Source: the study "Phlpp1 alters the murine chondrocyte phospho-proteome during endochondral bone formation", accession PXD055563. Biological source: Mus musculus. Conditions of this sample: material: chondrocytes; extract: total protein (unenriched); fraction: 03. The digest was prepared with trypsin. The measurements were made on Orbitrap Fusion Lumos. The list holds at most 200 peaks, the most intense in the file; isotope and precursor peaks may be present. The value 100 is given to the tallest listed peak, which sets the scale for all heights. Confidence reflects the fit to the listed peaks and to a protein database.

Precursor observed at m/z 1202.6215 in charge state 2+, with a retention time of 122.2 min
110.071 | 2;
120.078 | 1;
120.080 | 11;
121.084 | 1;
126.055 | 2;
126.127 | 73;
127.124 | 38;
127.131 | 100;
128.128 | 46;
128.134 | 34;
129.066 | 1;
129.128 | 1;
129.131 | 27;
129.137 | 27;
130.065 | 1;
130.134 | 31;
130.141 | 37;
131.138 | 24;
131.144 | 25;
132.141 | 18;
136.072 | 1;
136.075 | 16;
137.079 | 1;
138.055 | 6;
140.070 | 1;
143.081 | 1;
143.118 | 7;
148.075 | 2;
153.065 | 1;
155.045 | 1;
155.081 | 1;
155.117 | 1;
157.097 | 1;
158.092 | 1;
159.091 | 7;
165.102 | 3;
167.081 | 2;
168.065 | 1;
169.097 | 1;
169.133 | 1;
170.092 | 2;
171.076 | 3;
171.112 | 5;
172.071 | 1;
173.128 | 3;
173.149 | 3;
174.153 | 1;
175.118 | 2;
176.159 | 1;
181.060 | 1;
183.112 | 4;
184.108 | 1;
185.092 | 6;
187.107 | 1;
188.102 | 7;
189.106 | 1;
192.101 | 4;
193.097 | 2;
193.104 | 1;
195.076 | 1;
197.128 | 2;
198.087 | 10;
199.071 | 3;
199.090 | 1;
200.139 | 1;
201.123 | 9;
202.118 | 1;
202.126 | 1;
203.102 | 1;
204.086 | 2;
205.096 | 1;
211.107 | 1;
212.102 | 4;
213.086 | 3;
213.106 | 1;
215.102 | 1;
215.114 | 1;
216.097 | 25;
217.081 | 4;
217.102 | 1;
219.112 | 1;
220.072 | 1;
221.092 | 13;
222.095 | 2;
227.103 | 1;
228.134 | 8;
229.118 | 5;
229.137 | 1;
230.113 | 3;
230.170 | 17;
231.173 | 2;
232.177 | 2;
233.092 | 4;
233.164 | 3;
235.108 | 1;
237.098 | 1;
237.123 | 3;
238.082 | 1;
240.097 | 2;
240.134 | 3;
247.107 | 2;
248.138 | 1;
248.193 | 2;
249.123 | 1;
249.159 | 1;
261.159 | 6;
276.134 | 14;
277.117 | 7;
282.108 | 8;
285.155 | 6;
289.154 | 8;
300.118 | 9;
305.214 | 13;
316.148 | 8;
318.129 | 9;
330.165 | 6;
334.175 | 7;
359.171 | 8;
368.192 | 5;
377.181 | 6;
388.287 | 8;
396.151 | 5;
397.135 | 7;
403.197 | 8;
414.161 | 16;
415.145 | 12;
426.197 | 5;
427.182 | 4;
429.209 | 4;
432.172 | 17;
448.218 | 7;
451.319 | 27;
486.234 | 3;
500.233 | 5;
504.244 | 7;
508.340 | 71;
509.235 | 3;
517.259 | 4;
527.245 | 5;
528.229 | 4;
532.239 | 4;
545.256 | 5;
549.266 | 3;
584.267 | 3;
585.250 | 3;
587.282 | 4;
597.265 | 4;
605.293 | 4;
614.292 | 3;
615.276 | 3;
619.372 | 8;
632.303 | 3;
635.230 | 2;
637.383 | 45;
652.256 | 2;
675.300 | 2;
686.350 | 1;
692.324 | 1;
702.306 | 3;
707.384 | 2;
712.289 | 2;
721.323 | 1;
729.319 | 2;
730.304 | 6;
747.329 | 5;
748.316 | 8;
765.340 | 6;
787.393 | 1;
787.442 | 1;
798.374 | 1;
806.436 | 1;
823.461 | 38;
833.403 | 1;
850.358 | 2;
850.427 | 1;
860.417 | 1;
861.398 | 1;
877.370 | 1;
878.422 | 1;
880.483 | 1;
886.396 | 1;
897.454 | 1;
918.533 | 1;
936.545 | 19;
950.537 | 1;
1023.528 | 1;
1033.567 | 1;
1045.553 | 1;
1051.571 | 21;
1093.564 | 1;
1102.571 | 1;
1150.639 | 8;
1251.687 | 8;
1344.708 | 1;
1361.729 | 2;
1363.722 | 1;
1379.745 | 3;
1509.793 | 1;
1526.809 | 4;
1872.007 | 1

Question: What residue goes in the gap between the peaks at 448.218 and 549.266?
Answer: Peak-to-peak difference 101.048; matches threonine (T), residue mass 101.048.

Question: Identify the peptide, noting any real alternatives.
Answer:
- YGINTTDIFQTVDLWEGK(tmtpro), very high

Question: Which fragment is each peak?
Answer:
mz,ion
127.131,tag reporter
126.127,tag reporter
508.340,y2+
128.128,tag reporter
637.383,y3+
823.461,y4+
127.124,tag reporter
130.141,tag reporter
128.134,tag reporter
130.134,tag reporter
129.137,tag reporter
129.131,tag reporter
451.319,y1+
131.144,tag reporter
216.097,int NT
131.138,tag reporter
1051.571,y6+
936.545,y5+
132.141,tag reporter
432.172,int NTTD
136.075,imm(Y)
276.134,int FQ
305.214,tag ion
221.092,b2+
120.080,imm(F)
198.087,int NT-H2O
318.129,int TTD
300.118,int TTD-H2O
201.123,int TV
228.134,int IN
1251.687,y8+
1150.639,y7+
619.372,y3-H2O+
359.171,int FQT-H2O
748.316,b7-NH3+
316.148,int TVD
143.118,int GI-CO
159.091,imm(W)
188.102,int NT-CO
448.218,b4+
504.244,int DIFQ
334.175,b3+
330.165,int TDI
285.155,int GIN
765.340,b7+
261.159,int IF
185.092,int TT-H2O
377.181,int FQT
229.118,int DI
171.112,int GI
747.329,b7-H2O+
212.102,int QT-H2O
532.239,b5-NH3+
429.209,int LWE
217.081,int TD
1526.809,y10+
183.112,int TV-H2O
233.164,int IF-CO
549.266,b5+
199.071,int TD-H2O
1379.745,y9+
632.303,b6-H2O+
230.113,int QT
173.128,int TV-CO
486.234,int LWEG
193.097,a2+
1361.729,y9-H2O+
222.095,b2+ isotope
215.102,int VD
129.128,tag reporter
217.102,int NT isotope
806.436,y4-NH3+
1033.567,y6-H2O+
137.079,imm(Y) isotope
199.090,int NT-H2O isotope
850.427,a8+
861.398,b8-NH3+
200.139,int IN-CO
121.084,imm(F) isotope
878.422,b8+
248.138,int FQ-CO
203.102,int TT
202.118,int QT-CO
1509.793,y10-NH3+
187.107,int VD-CO
229.137,int IN isotope
918.533,y5-H2O+
860.417,b8-H2O+
202.126,int TV isotope
213.106,int QT-H2O isotope
189.106,int NT-CO isotope

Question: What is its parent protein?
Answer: Transgelin-2 (Tagln2, Q9WVA4), residues 103 to 120.